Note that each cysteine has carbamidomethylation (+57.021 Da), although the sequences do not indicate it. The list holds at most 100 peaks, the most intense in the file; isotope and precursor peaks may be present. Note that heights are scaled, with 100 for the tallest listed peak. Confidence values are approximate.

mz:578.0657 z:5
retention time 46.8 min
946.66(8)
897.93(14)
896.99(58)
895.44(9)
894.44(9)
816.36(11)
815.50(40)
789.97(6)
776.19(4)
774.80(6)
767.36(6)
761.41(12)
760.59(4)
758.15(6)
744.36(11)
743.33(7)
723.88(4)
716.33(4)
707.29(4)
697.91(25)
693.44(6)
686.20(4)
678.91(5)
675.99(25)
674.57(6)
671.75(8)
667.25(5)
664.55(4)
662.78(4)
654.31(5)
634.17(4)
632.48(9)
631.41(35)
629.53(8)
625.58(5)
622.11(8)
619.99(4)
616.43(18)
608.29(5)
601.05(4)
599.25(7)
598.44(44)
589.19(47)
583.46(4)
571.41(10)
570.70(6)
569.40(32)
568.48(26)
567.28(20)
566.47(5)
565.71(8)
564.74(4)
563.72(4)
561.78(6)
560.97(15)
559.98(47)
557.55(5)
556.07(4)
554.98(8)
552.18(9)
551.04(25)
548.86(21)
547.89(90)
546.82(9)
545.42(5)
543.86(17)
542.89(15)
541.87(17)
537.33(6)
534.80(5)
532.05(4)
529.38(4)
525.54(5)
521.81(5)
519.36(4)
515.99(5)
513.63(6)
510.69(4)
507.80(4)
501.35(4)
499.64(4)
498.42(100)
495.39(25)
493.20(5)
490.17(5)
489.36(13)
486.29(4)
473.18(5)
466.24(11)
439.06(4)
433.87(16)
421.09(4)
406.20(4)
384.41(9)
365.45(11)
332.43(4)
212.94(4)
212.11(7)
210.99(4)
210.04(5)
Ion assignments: y7++ at 384.41 | y8++ at 433.87 | y4 at 466.24 | y9++ at 498.42 | y10++ at 547.89 | y5 at 567.28 | b16+++ at 598.44 | b17+++ at 631.41 | y7 at 767.36 | b15++ at 815.50 | b16++ at 896.99 | b17++ at 946.66
Candidates:
* VSSDGTGAHHGWYCNYVEVTVTGPHR	90%
Precursor mass error: -0.6 ppm | Explained intensity: 36% | Backbone bonds with an ion: 7 of 25 | Residues the ladder does not order: V1-N15, T20-V21, G23-R26

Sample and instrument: Proteolysis: trypsin. The fragmentation method was CID. Expect fragment mass errors of up to 0.5 m/z.